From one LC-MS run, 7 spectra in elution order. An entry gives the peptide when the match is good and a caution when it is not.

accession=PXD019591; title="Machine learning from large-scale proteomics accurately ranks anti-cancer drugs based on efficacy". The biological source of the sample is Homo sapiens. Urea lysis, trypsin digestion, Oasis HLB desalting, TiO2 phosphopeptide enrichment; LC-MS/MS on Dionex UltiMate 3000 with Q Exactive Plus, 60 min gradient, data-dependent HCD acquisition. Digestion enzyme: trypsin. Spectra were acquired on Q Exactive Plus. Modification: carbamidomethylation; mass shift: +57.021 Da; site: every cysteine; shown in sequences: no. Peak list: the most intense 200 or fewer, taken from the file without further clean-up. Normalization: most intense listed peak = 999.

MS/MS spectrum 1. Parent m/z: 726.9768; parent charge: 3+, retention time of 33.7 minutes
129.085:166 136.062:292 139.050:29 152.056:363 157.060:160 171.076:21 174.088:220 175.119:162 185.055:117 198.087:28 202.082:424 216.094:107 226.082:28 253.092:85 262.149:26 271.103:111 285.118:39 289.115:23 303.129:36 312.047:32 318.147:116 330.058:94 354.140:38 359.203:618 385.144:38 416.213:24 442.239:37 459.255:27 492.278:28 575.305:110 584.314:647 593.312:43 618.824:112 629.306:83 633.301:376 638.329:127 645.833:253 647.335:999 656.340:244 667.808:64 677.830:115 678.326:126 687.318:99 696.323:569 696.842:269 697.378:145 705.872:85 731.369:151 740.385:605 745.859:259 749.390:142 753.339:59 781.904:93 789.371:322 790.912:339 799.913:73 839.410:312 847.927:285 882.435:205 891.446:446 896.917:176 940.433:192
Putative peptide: NSSNTSVGS[Phospho]PSNT[Phospho]IGRTPSR
Confidence: less likely
Other contenders: NSSNTSVGS[Phospho]PS[Phospho]NTIGRTPSR - less likely; NSSNTS[Phospho]VGSPSNTIGRT[Phospho]PSR - less likely; NSSNT[Phospho]SVGSPSNTIGRT[Phospho]PSR - less likely
What each peak is for the leading candidate:
174.088	a2
175.119	y1
185.055	b2-NH3
202.082	b2
262.149	y2
271.103	b3-H2O
285.118	int SNT-H2O
289.115	b3
303.129	int SNT
359.203	y3
385.144	b4-H2O
442.239	y4-H2O
492.278	y9-H3PO4²⁺
584.314	y11-H3PO4²⁺
633.301	y11²⁺
656.340	y6-NH3
667.808	y12-H3PO4²⁺
696.323	y13-H3PO4²⁺
745.859	y14-H3PO4²⁺
789.371	y15-H3PO4²⁺
896.917	y17-H3PO4²⁺
940.433	y18-H3PO4²⁺

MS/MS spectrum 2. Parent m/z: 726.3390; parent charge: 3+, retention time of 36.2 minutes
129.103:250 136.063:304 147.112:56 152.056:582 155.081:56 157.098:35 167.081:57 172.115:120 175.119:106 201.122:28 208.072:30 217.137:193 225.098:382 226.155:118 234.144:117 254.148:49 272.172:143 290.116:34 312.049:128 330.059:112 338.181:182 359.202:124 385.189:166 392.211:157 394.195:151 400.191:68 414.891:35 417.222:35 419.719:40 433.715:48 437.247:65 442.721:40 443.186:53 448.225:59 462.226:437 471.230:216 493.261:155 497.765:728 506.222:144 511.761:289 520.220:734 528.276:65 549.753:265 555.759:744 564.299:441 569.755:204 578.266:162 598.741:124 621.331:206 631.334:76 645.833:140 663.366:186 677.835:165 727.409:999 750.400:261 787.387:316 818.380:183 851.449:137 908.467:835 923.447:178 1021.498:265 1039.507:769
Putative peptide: SHLVHGSS[Phospho]PGVMGTSVATSASK
Confidence: more likely than not
Other contenders: SHLVHGS[Phospho]SPGVMGTSVATSASK - less likely
What each peak is for the leading candidate:
129.103	y1-H2O
147.112	y1
155.081	int PG
157.098	int GV
225.098	b2
234.144	y2
254.148	int PGV
290.116	int MGT
338.181	b3
385.189	int PGVM
392.211	y4
394.195	b8-H3PO4²⁺
417.222	y9-H2O²⁺
437.247	b4
442.721	b9-H3PO4²⁺
443.186	b8²⁺
471.230	b10-H3PO4²⁺
493.261	y5
520.220	b10²⁺
564.299	y6
569.755	b11²⁺
631.334	b6
663.366	y7
750.400	y8
787.387	b8-H3PO4
851.449	y9
908.467	y10
923.447	b20-H3PO4²⁺
1021.498	y11-H2O
1039.507	y11

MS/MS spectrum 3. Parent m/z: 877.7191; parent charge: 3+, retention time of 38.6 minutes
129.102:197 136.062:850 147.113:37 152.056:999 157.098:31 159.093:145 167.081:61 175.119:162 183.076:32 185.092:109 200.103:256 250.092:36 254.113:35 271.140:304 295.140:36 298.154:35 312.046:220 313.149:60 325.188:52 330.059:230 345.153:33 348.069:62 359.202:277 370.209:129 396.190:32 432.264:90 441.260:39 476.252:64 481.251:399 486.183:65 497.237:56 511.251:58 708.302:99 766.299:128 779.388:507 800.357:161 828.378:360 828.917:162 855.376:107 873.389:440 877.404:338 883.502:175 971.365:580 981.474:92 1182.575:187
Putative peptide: AQAVASTSTVPSPSQTM[Oxidation]PSCTS[Phospho]PSR
Confidence: more likely than not
Other contenders: AQAVASTSTVPSPSQTM[Oxidation]PSCT[Phospho]SPSR - less likely
What each peak is for the leading candidate:
175.119	y1
183.076	b2-NH3
200.103	b2
254.113	b3-NH3
271.140	b3
295.140	int PSQ-H2O
313.149	int PSQ
345.153	y6-H3PO4²⁺
359.202	y3
370.209	b4
486.183	y8²⁺
497.237	int PSPSQ
511.251	b6-NH3
766.299	y13²⁺
873.389	y8-H3PO4
971.365	y8

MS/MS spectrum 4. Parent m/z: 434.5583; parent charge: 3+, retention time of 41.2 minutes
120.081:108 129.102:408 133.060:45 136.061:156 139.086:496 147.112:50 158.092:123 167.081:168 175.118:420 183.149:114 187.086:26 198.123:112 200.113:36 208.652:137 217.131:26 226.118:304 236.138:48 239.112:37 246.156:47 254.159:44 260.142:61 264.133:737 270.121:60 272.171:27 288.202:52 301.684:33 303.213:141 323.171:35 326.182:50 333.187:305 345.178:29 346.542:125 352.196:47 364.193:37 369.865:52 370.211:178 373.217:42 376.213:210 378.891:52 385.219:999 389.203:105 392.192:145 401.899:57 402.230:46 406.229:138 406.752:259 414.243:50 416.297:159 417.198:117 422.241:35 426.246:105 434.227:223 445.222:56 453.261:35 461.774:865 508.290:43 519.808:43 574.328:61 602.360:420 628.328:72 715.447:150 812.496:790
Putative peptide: S[Phospho]PPQPLGELKR
Confidence: almost certain
What each peak is:
158.092	y1-NH3
167.081	b2-H3PO4
175.118	y1
198.123	int PQ-CO
208.652	y3²⁺
226.118	int PQ
264.133	b3-H3PO4
301.684	y5²⁺
303.213	y2
323.171	int PPQ
346.542	y9³⁺
378.891	y10³⁺
392.192	b4-H3PO4
401.899	precursor-H3PO4³⁺
402.230	precursor-H3PO4³⁺+i
406.752	y7²⁺
416.297	y3
461.774	y8-H2O²⁺
602.360	y5
715.447	y6
812.496	y7

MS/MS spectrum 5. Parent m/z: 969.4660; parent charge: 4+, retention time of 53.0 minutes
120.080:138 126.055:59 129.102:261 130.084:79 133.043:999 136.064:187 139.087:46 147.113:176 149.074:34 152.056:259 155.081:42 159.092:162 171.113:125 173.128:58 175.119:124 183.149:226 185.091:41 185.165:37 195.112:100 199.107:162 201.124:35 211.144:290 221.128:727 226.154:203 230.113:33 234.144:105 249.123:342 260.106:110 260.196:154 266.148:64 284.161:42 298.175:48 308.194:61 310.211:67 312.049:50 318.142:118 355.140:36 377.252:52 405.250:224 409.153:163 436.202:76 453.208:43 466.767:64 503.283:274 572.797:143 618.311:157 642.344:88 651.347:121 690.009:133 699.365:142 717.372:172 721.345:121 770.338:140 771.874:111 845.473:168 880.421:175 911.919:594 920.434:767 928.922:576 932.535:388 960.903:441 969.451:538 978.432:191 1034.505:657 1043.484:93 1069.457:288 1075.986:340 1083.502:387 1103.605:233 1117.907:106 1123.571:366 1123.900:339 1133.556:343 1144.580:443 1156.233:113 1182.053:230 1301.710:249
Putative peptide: TFCPPPLPKPSSTTPTPLVSETGGNS[Phospho]PSDKVDNELK
Confidence: highly likely
What each peak is:
120.080	immonium F
129.102	y1-H2O
130.084	y1-NH3
133.043	immonium C(cam)
147.113	y1
221.128	a2
249.123	b2
260.196	y2
308.194	int PPL
310.211	int PLV
355.140	int CPP
405.250	int PPPL
409.153	b3
503.283	y4
572.797	y10²⁺
618.311	y5
699.365	y6-H2O
717.372	y6
721.345	y14-H3PO4²⁺
770.338	y14²⁺
771.874	y15-H3PO4²⁺
845.473	y7
978.432	y18²⁺
1034.505	y20-H3PO4²⁺
1083.502	y20²⁺
1133.556	y22-H3PO4²⁺
1144.580	y10
1156.233	y33³⁺

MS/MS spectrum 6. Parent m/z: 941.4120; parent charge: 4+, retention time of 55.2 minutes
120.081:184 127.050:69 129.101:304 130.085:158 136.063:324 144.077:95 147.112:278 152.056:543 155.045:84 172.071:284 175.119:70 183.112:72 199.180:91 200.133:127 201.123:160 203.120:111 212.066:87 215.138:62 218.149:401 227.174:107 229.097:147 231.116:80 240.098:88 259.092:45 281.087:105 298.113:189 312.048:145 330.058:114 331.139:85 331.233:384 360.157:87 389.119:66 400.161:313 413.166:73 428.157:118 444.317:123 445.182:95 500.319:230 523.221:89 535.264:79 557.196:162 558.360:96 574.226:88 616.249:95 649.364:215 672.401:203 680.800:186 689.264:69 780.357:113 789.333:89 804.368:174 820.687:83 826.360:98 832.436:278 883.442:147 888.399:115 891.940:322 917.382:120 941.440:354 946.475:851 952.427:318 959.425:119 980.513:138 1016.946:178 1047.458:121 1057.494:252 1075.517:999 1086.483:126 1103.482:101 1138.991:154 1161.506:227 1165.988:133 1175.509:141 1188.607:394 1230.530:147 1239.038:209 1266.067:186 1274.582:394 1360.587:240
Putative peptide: NGGS[Phospho]FEDDLSLGAEANHLHESDAQIENCNNILAK
Confidence: more likely than not
Other contenders: NGGSFEDDLS[Phospho]LGAEANHLHESDAQIENCNNILAK - less likely; NGGSFEDDLSLGAEANHLHES[Phospho]DAQIENCNNILAK - less likely
What each peak is for the leading candidate:
120.081	immonium F
129.101	y1-H2O
130.085	y1-NH3
144.077	a2
147.112	y1
155.045	b2-NH3
172.071	b2
199.180	int IL-CO
201.123	y2-NH3
212.066	b3-NH3
218.149	y2
227.174	int IL
298.113	b4-H3PO4
331.233	y3
444.317	y4
445.182	b5-H3PO4
558.360	y5
574.226	b6-H3PO4
672.401	y6
832.436	y7
946.475	y8
1075.517	y9
1188.607	y10
1239.038	b24-H3PO4²⁺
1274.582	y23²⁺

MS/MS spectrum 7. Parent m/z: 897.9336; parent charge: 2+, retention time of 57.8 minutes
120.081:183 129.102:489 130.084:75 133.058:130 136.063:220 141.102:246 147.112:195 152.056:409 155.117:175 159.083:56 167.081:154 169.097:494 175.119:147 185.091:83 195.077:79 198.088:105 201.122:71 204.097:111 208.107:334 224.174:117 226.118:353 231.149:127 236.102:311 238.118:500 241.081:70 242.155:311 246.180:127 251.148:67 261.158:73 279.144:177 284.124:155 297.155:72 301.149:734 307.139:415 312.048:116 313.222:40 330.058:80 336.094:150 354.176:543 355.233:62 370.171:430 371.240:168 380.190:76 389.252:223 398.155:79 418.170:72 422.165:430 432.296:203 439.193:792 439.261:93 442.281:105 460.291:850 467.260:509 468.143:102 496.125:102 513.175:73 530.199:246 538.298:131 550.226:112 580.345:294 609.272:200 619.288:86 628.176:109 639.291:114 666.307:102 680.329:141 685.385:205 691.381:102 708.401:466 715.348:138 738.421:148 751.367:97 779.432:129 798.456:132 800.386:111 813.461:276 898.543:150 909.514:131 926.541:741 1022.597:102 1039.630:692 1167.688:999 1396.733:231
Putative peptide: KLFAPQQILQCS[Phospho]PAN
Confidence: almost certain
What each peak is:
120.081	immonium F
133.058	y1
204.097	y2
224.174	b2-H2O
284.124	y3-NH3
297.155	int APQ
301.149	y3
336.094	int S[Phospho]PA
354.176	int PQQ
355.233	int QIL
370.171	y4-H3PO4
371.240	b3-H2O
389.252	b3
432.296	a4
442.281	b4-H2O
460.291	b4
467.260	int PQQI
468.143	y4
496.125	int CS[Phospho]PA
530.199	y5-H3PO4
580.345	int PQQIL
628.176	y5
708.401	int PQQILQ
813.461	b7
898.543	a8
909.514	b8-NH3
926.541	b8
1022.597	b9-NH3
1039.630	b9
1167.688	b10
1396.733	b12-H3PO4